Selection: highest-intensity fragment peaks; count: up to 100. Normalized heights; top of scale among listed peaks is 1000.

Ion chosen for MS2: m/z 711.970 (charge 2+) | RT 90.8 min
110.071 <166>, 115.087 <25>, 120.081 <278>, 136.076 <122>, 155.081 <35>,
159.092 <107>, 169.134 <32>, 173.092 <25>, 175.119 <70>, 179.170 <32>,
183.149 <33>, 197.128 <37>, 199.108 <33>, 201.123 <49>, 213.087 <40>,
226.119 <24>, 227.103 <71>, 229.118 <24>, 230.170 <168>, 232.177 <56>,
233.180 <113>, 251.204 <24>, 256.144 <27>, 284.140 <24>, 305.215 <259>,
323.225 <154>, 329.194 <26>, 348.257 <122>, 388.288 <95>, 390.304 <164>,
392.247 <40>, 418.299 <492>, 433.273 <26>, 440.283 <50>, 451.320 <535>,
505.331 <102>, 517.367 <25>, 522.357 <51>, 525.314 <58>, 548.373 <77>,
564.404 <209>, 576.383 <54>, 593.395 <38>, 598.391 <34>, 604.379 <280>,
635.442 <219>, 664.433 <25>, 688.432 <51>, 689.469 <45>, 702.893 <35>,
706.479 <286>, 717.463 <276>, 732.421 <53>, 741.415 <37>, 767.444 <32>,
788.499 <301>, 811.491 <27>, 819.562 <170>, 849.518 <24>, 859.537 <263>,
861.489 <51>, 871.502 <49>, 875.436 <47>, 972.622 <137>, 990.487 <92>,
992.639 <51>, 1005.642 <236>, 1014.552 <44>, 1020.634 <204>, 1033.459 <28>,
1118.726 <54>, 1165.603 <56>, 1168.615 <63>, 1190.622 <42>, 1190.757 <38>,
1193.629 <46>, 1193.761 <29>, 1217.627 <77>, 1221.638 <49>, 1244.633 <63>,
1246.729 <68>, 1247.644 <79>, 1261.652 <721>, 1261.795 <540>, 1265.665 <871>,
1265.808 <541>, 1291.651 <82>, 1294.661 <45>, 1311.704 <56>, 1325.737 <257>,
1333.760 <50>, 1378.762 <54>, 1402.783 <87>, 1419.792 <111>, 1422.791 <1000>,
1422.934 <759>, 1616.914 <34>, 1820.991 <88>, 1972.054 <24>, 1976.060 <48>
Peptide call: [+304.2071]-LWLAALK[+304.2071] - 99%
Formula: C57[13C]14H117N11[15N]4O14; Bond coverage: 6 of 6; Observed mass: 1421.925 Da
Peak identities:
1422.934: parent+
451.320: y1+
418.299: b1+
788.499: b4+
706.479: y4+
604.379: b2+
717.463: b3+
859.537: b5+
305.215: intact tag
1005.642: y6+
635.442: y3+
564.404: y2+
819.562: y5+
390.304: a1+
972.622: b6+
159.092: immonium W
576.383: a2+
689.469: a3+

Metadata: This one is from Rattus norvegicus. Recorded for this sample: material: hippocampus; time: aged (70 weeks old at start); tmt mix: ethanol gavage and water gavage rats; fraction: 8. Protease: trypsin. Instrument = Q Exactive HF.